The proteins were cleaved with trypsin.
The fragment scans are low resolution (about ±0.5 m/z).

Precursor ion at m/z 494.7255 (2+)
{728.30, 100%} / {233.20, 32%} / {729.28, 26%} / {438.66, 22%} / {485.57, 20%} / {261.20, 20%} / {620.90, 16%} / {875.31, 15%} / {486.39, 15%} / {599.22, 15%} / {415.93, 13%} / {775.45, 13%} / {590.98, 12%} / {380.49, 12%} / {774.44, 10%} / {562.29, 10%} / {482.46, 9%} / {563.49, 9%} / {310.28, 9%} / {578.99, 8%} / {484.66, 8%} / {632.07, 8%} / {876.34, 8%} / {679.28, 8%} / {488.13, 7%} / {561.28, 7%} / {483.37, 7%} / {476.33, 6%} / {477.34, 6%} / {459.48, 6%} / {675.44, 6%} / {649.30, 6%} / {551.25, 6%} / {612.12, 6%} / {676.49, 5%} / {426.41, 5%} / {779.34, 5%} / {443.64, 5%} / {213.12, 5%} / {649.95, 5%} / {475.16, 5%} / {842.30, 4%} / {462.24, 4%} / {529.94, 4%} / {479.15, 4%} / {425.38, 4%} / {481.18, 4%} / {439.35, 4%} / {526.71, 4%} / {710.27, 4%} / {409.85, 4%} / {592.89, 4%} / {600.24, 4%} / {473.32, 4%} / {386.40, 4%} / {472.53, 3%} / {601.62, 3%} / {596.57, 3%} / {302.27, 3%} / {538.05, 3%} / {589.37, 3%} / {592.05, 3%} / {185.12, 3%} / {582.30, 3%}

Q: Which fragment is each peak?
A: a_2 = 233.20 | b_2 = 261.20 | y_2 = 310.28 | y_6^2 = 438.66 | y_3 = 439.35 | p-H2O^2 = 485.57 | y_4-NH3 = 582.30 | y_4 = 599.22 | y_4+i = 600.24 | b_5 = 679.28 | y_5-H2O = 710.27 | y_5 = 728.30 | y_5+i = 729.28 | b_6 = 842.30 | y_6 = 875.31 | y_6+i = 876.34

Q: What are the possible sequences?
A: LFEC[+57.0215]EYK (almost certain, 99%)